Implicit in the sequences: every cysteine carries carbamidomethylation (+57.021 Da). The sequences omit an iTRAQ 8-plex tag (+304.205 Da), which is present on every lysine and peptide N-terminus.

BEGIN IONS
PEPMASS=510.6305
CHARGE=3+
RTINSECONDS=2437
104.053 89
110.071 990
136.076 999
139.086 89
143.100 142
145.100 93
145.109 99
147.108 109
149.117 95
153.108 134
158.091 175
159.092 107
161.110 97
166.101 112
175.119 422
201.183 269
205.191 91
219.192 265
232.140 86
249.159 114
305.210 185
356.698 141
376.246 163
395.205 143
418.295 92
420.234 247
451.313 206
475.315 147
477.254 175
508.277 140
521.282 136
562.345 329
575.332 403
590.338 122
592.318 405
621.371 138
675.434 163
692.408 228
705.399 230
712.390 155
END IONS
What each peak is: immonium H = 110.071, y1 = 175.119, b3 = 592.318, y5 = 575.332, b1 = 420.234, b4 = 705.399, tag ion = 305.210, y1-NH3 = 158.091, y6 = 712.390, y6²⁺ = 356.698, b2 = 521.282, immonium M = 104.053
Call: DTALLHGVLMR 0.99
Calculated mass: 1528.8702 Da
Error: -0.4 ppm
Share of listed intensity explained: 42%
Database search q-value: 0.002
Protein match: Glutathione synthetase (GSS, A0A411PND8)
Protein's organism: Ctenopharyngodon idella
Neutral mass: 1528.870 Da

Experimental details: Cleaved with trypsin. Source instrument: Q Exactive.